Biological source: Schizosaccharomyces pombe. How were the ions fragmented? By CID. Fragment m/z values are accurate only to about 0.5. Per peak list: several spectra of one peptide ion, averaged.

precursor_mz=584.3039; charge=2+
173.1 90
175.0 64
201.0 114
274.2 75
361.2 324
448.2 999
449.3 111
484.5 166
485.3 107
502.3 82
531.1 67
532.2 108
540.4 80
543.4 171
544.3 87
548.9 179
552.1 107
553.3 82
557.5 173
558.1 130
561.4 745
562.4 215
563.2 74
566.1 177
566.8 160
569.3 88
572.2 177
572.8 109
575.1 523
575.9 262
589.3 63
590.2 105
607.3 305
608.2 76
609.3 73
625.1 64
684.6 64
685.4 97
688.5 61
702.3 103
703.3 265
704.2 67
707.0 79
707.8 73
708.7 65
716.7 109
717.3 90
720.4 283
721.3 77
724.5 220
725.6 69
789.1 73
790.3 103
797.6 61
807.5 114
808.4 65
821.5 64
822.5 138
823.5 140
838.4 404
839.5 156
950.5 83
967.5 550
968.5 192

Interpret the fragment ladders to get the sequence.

The precursor appears at m/z 584.3039 with charge 2+; its neutral mass is 1166.593 Da.

y series, C-terminal end first, starting from the mass of water plus a proton (19.018):
y1 175.0: +156.0 = R
y2 274.2: +99.2 = V
y3 361.2: +87.0 = S
y4 448.2: +87.0 = S
y5 561.4: +113.2 = L/I
y6 724.5: +163.1 = Y
y7 838.4: +113.9 = N
y8 967.5: +129.1 = E
How far from the last y ion to MH+? 200.1 = a gap that could be A + E, or C + P, or L/I + S, or T + V

Reading the b ions from the N-terminus, with a proton (1.007) as the start:
b2 201.0: +200.0 = a gap that could be A + E, or C + P, or L/I + S, or T + V
b(n) 607.3: +406.3 = a gap that this step does not resolve
b(n) 720.4: +113.1 = L/I
b(n) 807.5: +87.1 = S
Subtracting water and the last b ion from MH+: 342.1 = a gap that could be R + W

So far the sequence reads [200.0 Da]ENYLSSVR, with masses in place of the unread parts. Mass does not tell L from I, so L stands for either.

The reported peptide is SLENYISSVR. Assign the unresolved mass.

Gap 200.0 -> SL (200.116)
Calculated mass 1166.593 Da; observed 1166.593 Da.

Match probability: 99%
Identified fragments:
m/z 448.2: y4
m/z 561.4: y5
m/z 967.5: y8
m/z 575.1: precursor-18^2+
m/z 838.4: y7
m/z 361.2: y3
m/z 607.3: b5
m/z 720.4: b6
m/z 703.3: b6-17
m/z 724.5: y6
m/z 562.4: y5 isotope
m/z 968.5: y8 isotope
m/z 484.5: y8^2+
m/z 839.5: y7 isotope
m/z 807.5: b7
m/z 201.0: b2
m/z 449.3: y4 isotope
m/z 590.2: b5-17
m/z 790.3: b7-17
m/z 702.3: b6-18
m/z 173.1: a2
m/z 950.5: y8-17
m/z 721.3: b6 isotope
m/z 608.2: b5 isotope
m/z 274.2: y2
m/z 725.6: y6 isotope
m/z 704.2: b6-17 isotope
m/z 808.4: b7 isotope
m/z 821.5: y7-17
m/z 175.0: y1
m/z 589.3: b5-18